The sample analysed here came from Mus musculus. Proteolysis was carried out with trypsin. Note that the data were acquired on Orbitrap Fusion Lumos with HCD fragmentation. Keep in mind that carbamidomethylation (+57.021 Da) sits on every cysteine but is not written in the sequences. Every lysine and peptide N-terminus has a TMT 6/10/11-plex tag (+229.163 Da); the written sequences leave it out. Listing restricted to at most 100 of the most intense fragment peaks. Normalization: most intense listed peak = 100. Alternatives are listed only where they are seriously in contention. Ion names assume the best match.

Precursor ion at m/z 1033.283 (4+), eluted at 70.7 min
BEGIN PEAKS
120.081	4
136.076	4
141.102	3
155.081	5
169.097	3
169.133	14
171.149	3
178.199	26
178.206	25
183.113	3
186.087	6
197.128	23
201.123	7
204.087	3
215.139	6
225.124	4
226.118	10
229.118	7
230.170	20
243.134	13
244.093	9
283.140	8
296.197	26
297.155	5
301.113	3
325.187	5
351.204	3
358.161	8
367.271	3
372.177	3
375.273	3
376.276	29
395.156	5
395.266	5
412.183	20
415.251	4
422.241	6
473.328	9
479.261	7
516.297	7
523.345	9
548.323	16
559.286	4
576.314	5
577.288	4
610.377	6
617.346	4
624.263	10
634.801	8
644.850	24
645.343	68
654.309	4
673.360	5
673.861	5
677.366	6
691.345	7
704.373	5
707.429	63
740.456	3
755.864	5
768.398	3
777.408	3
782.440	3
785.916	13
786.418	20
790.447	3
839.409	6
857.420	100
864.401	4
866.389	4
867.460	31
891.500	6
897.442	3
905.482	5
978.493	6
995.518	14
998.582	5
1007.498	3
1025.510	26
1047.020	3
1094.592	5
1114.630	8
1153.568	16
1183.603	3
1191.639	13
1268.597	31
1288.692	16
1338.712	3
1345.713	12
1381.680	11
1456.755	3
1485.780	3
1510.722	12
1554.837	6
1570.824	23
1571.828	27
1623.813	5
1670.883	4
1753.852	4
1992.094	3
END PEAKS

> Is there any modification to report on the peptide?
Negative.

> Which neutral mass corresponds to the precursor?
4129.103 Da, found by subtracting 1.00728 from the m/z and multiplying the difference by 4.

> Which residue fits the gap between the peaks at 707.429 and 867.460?
The spacing of 160.031 matches cysteine (C) with carbamidomethylation, whose residue mass is 160.031.

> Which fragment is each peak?
857.420 = b6, 645.343 = b4, 707.429 = y4, 867.460 = y5, 1268.597 = b10, 376.276 = y1, 1571.828 = y12 isotope, 1025.510 = b8, 296.197 = PVV internal, 644.850 = y9 2+, 197.128 = PV internal, 1570.824 = y12, 786.418 = y12 2+ isotope, 230.170 = whole tag, 412.183 = DPAQ internal, 1288.692 = y9, 1153.568 = b9, 995.518 = y6, 169.133 = PV-CO internal, 243.134 = IE internal, 785.916 = y12 2+, 1191.639 = y8, 1345.713 = y10, 1510.722 = b12, 1381.680 = b11, 226.118 = QP internal, 624.263 = PDPAQD internal, 244.093 = QD internal, 523.345 = y2, 283.140 = GQP internal, 358.161 = DIE internal, 516.297 = b3, 229.118 = DI internal, 201.123 = DI-CO internal, 186.087 = GQ internal, 422.241 = PPVQ internal, 839.409 = b6-H2O, 978.493 = y6-NH3, 215.139 = IE-CO internal, 610.377 = y3, 395.266 = PVVV internal, 673.861 = y10 2+ isotope, 673.360 = y10 2+, 297.155 = PAQ internal, 325.187 = QPV internal, 576.314 = PQGPPV internal, 155.081 = GP internal, 1623.813 = b13, 1094.592 = y7, 654.309 = PAQDIE internal, 415.251 = b2, 617.346 = a4, 120.081 = F immonium, 225.124 = IE-H2O internal, 1007.498 = b8-H2O, 372.177 = ELE internal, 141.102 = PA-CO internal, 777.408 = y12-NH3 2+, 301.113 = DGQ internal, 169.097 = PA internal, 351.204 = GPPV internal, 1456.755 = y11-NH3

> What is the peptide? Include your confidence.
- GQTEPDPAQDIELELDGQPVVVPQGPPVQCPSFK, probability 99%

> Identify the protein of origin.
Protein mono-ADP-ribosyltransferase PARP3 (Parp3, Q3ULW8), residues 473 to 506.

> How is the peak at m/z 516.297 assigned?
m/z 516.297 represents b3, namely the first 3 residues (GQT), charge 1+.